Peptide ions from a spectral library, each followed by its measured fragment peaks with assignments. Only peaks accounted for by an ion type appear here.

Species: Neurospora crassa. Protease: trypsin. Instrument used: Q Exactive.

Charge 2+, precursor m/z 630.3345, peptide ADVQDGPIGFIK
```
101.07; 306 imm Q
120.08; 247 imm F
129.10; 513 y1-H2O
130.09; 411 y1-NH3
147.11; 653 y1
159.08; 281 a2
187.07; 479 b2
228.13; 324 internal VQ
244.09; 252 internal QD
258.14; 236 a3
260.20; 405 y2
268.17; 180 internal GPI
286.14; 210 b3
343.16; 102 internal DVQ
407.26; 218 y3
464.29; 999 y4
478.76; 165 y9-H2O^2
674.42; 278 y6
731.45; 898 y7
846.47; 739 y8
956.51; 166 y9-H2O
957.50; 433 y9-NH3
974.52; 94 y9
```
Confidence: near certain

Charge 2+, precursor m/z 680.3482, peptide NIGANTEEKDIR
```
129.07; 18 internal GA
158.09; 16 y1-NH3
175.12; 208 y1
200.14; 859 a2
211.11; 24 b2-NH3
228.13; 249 b2
268.13; 24 b3-NH3
271.18; 17 y2-NH3
285.15; 122 b3
288.20; 999 y2
339.17; 16 b4-NH3
356.20; 17 b4
403.23; 32 y3
531.32; 54 y4
566.78; 74 y10^2
660.36; 109 y5
789.41; 82 y6
890.46; 110 y7
987.47; 32 y8-NH3
1004.49; 122 y8
1072.50; 34 b10
1075.53; 69 y9
1115.52; 75 y10-NH3
1132.56; 472 y10
```
Confidence: near certain

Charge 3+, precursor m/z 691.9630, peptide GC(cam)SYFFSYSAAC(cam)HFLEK
```
102.06; 60 imm E
110.07; 219 imm H
120.08; 999 imm F
129.10; 337 y1-H2O
130.09; 123 y1-NH3
133.04; 58 imm C(cam)
136.08; 813 imm Y
147.11; 179 y1
190.07; 89 a2
207.11; 64 internal FS-CO
218.06; 207 b2
223.11; 472 internal SY-CO
235.11; 55 internal FS
251.10; 284 internal SY
258.14; 92 y2-H2O
267.15; 184 internal FF-CO
283.14; 139 internal YF-CO
285.13; 53 internal HF
287.08; 80 b3-H2O
295.14; 102 internal FF
311.14; 72 internal YF
364.17; 57 internal FFS-H2O
380.16; 98 internal SYF-H2O
382.18; 49 internal FFS
389.24; 52 y3
398.17; 92 internal SYF
516.21; 52 internal AC(cam)HF
536.31; 112 y4
673.37; 90 y5
833.40; 80 y6
904.43; 112 y7
975.47; 93 y8
1062.50; 167 y9
1225.57; 56 y10
1312.60; 61 y11
```
Confidence: near certain